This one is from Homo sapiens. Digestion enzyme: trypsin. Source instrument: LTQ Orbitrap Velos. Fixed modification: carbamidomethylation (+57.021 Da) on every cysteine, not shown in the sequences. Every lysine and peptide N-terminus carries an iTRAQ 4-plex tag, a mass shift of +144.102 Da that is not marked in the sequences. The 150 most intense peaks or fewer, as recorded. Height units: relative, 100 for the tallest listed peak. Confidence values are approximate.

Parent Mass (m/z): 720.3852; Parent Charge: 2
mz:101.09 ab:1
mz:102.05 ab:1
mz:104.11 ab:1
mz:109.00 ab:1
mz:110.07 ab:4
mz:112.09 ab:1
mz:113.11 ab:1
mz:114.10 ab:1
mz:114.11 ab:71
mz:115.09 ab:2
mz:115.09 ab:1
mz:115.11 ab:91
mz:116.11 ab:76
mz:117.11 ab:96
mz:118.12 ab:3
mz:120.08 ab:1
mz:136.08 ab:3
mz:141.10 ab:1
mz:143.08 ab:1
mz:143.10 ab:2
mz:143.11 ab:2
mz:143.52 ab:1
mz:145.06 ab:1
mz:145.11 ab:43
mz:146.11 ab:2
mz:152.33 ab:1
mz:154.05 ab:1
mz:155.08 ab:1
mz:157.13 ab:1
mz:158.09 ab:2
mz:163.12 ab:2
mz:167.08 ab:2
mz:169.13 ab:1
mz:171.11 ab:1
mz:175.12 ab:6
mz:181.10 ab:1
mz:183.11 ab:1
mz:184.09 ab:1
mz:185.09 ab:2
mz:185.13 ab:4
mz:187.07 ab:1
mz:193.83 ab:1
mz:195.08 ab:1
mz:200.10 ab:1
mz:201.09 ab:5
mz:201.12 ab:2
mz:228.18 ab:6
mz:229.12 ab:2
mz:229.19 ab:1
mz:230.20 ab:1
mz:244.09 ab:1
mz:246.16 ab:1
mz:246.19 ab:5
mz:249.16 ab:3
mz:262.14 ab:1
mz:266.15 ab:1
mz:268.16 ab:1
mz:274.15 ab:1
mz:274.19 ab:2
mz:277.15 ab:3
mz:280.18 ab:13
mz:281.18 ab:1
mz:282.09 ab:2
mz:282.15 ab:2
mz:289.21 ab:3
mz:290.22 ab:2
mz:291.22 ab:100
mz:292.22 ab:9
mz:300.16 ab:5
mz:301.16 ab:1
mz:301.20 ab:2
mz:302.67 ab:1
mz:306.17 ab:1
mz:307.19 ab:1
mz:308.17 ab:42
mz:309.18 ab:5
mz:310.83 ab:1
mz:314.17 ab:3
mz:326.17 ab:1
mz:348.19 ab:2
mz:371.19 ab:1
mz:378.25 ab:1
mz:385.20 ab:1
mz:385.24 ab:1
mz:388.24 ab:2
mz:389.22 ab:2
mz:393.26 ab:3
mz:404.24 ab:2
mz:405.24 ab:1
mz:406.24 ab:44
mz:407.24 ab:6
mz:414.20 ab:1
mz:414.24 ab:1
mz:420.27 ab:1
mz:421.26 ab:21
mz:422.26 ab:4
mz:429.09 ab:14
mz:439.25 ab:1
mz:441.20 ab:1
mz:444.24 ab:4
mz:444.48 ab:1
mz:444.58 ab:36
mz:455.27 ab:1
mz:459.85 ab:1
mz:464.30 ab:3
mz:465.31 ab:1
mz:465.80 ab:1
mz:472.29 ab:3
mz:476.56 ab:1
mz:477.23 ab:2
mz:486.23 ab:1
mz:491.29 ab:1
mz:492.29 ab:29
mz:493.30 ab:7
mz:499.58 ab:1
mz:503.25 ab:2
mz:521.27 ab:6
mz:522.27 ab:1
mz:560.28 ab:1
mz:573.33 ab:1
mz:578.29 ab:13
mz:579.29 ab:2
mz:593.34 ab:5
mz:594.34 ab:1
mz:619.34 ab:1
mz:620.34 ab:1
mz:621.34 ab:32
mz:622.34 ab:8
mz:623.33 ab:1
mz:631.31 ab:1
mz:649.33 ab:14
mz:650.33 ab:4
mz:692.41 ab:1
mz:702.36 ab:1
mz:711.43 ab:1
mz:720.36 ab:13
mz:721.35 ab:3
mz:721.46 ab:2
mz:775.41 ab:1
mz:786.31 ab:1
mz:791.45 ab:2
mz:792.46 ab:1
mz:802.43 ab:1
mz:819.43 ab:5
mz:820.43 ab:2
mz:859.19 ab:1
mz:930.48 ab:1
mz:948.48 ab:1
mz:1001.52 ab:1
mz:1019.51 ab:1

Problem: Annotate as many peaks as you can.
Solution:
y1	291.22
y2	406.24
y3	521.27
y4	578.29
y5	649.33
y7	819.43
y8	948.48
y9	1019.51
b1	308.17
b2	421.26
b3	492.29
b4	621.34
b6	791.45
y1-NH3	274.19
y2-H2O	388.24
y2-NH3	389.22
y3-H2O	503.25
y4-H2O	560.28
y5-H2O	631.31
y6-H2O	702.36
a1	280.18
a2	393.26
a3	464.30
a4	593.34
internal-AA-CO	115.09
internal-AA	143.08
internal-LA-CO	157.13
internal-VA	171.11
internal-LA	185.13
internal-AAG	200.10
internal-AE	201.09
internal-EV-CO	201.12
internal-EV	229.12
internal-AGD	244.09
internal-AEV-H2O	282.15
internal-AEV	300.16
internal-LAE	314.17
internal-AEVA	371.19
immonium E	102.05
immonium Y	136.08
tag ion	145.11
reporter ion	114.11
reporter ion	115.11
reporter ion	116.11
reporter ion	117.11
reporter ion isotope	118.12
tag ion isotope	146.11
a1 isotope	281.18
y1 isotope	292.22
internal-AEV isotope	301.16
b1 isotope	309.18
y2 isotope	407.24
b2 isotope	422.26
b3 isotope	493.30
y3 isotope	522.27
y4 isotope	579.29
a4 isotope	594.34
b4 isotope	622.34
y5 isotope	650.33
b6 isotope	792.46
y7 isotope	820.43

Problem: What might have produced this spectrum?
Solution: YLAEVAAGDDK (99%)

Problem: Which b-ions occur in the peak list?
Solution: b1, b2, b3, b4 and b6.

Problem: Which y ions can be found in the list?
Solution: y1, y2, y3, y4, y5, y7, y8 and y9.

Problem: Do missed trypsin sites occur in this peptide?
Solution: No site was missed.

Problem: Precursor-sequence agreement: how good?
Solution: We calculate m/z 720.3846, so the error is +0.8 ppm.